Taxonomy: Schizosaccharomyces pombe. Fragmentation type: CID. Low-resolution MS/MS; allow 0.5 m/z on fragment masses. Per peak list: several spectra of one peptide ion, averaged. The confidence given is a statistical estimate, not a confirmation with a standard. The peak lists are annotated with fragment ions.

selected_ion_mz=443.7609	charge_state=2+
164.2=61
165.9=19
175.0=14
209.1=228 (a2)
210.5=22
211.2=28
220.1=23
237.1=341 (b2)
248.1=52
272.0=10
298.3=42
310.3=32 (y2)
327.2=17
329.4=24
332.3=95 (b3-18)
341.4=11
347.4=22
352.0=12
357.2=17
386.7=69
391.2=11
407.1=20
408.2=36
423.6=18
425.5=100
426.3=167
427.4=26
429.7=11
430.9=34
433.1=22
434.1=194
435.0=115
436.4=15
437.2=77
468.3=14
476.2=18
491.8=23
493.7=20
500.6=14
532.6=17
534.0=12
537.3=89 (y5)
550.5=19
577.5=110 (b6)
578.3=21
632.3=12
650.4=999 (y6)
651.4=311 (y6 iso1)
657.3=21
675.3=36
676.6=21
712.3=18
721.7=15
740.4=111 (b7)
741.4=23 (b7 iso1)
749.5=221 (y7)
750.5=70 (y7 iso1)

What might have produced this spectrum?
HVLGGLYK
How sure: secure
Other contenders: none close